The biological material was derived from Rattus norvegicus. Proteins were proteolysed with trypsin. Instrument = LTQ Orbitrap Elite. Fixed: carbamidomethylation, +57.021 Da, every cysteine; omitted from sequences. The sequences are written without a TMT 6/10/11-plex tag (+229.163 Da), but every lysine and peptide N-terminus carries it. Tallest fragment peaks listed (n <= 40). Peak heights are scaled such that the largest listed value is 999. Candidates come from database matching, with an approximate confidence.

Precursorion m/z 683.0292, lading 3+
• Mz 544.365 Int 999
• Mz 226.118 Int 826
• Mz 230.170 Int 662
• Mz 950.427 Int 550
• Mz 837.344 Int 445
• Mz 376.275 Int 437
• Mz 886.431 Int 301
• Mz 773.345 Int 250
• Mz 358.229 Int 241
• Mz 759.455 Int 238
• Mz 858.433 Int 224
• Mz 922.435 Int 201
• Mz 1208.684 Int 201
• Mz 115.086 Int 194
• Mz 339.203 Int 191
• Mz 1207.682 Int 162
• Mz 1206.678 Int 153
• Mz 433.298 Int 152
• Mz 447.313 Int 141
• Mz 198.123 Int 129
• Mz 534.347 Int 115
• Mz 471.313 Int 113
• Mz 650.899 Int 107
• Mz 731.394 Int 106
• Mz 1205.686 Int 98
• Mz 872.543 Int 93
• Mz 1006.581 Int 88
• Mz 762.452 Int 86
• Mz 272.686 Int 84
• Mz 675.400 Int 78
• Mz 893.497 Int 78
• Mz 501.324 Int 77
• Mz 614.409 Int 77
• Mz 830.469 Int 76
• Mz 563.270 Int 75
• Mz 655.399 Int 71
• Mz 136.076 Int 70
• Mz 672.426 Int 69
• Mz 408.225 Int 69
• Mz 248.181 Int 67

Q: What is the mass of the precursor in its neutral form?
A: 2046.066 Da, which is the difference m/z − 1.00728 multiplied by 3.

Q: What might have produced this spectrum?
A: M(ox)ADCGGLPQISQPAK
How sure: 0.99

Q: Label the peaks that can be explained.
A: 230.170 [intact tag], 272.686 [y3(2+)], 339.203 [internal-LPQ], 376.275 [y1], 447.313 [y2], 544.365 [y3], 563.270 [b3], 655.399 [y4-17], 672.426 [y4], 759.455 [y5], 773.345 [b6-64], 837.344 [b6], 872.543 [y6], 886.431 [b7-64], 922.435 [a7], 950.427 [b7]

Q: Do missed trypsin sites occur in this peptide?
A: None.

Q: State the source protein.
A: Protein NDRG1 (Ndrg1, Q6JE36), residues 286 to 300 (not unique: other genes encoding it, 1).

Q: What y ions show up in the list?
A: y1, y2, y3, y4, y5 and y6.